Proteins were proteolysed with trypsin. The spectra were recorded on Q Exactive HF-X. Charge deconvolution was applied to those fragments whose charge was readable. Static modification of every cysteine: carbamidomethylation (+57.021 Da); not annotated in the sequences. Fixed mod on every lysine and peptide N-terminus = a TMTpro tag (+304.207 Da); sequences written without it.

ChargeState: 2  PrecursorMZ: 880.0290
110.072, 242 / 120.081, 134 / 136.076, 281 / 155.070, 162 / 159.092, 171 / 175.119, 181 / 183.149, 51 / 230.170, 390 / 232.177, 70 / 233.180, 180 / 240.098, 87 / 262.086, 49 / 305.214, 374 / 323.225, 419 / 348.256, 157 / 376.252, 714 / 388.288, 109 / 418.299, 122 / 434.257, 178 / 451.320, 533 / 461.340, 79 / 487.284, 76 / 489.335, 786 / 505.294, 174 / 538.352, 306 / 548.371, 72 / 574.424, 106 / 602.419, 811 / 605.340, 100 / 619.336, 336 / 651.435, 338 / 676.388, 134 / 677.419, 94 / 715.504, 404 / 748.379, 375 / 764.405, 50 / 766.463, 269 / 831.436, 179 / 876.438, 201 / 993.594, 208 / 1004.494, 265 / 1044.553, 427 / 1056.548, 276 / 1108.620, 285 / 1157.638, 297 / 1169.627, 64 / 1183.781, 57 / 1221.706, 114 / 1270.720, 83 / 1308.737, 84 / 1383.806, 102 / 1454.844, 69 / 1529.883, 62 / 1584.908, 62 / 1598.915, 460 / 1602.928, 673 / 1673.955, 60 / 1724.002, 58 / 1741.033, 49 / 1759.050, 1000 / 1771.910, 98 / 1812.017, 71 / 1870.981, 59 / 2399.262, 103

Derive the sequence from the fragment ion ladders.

Charge 2+ and m/z 880.0290 put the neutral mass of the precursor at 1758.043 Da.

From the C-terminus, the y series, with water plus one proton (19.018) as its origin:
y1 451.320: +432.302 = K(+304.21)
y2 538.352: +87.032 = S
y3 651.435: +113.083 = L/I
y4 766.463: +115.028 = D
y6 1044.553: +278.090 = tentatively D + Y, or F + M, or M + M(+15.99), order unknown
y7 1157.638: +113.085 = L/I
y8 1270.720: +113.082 = L/I
y9 1383.806: +113.086 = L/I
Difference between MH+ and the last y ion: 375.24 = A with the terminal +304.21

b series, read from the N-terminus, starting from a proton (1.007):
b1 376.252: +375.245 = A with the terminal +304.21
b2 489.335: +113.083 = L/I
b3 602.419: +113.084 = L/I
b4 715.504: +113.085 = L/I
b6 993.594: +278.090 = tentatively D + Y, or F + M, or M + M(+15.99), order unknown
b7 1108.620: +115.026 = D
b8 1221.706: +113.086 = L/I
b9 1308.737: +87.031 = S
Difference between MH+ less water and the last b ion: 432.30 = K(+304.21)

That gives ALLL[278.090]DLSK; these steps do not settle the rest. I and L are not distinguished.

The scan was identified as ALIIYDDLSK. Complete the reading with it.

The gap of 278.090 is YD, calculated 278.090.
Calculated mass 1758.042 Da; observed 1758.043 Da.

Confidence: almost certain, 99%
Fragment annotation: 1759.05 (parent) | 602.42 (b3) | 489.34 (b2) | 376.25 (b1) | 451.32 (y1) | 1044.55 (y6) | 715.50 (b4) | 305.21 (intact tag) | 651.44 (y3) | 538.35 (y2) | 1157.64 (y7) | 1108.62 (b7) | 136.08 (Imm-Y) | 766.46 (y4) | 993.59 (b6) | 348.26 (a1) | 1221.71 (b8) | 574.42 (a3) | 1383.81 (y9) | 1308.74 (b9) | 1270.72 (y8) | 461.34 (a2)